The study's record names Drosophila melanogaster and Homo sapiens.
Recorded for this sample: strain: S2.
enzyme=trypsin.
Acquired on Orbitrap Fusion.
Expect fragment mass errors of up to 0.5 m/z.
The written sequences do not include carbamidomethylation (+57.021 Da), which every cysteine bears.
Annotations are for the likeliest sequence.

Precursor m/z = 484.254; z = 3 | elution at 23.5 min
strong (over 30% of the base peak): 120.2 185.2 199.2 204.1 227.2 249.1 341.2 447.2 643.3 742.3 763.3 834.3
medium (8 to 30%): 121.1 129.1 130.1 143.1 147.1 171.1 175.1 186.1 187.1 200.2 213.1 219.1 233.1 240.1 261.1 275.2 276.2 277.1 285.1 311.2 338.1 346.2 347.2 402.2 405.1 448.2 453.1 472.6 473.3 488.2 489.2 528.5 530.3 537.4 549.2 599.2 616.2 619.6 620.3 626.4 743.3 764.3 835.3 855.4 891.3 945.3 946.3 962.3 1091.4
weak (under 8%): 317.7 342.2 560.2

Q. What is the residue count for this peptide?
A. Residues: 12.

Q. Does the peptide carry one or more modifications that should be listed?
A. Modifications to report: none.

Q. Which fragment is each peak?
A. 120.2: immonium F, 147.1: y1, 171.1: y3++, 185.2: a2, 204.1: y2, 213.1: b2, 341.2: y3, 488.2: y4, 537.4: y9-H2O++, 616.2: y5, 763.3: y6, 764.3: y6 13C, 834.3: y7, 962.3: y8, 1091.4: y9

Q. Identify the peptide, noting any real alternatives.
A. VLFEQAFQFHGK
Reliability: 0.99

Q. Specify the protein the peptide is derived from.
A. REST corepressor (CoRest, Q59E36, Drosophila melanogaster), residues 187 to 198 (other genes whose proteins hold it: 1).

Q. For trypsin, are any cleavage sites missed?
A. None.

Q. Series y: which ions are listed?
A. y1, y2, y3, y4, y5, y6, y7, y8 and y9.

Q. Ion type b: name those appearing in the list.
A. b2.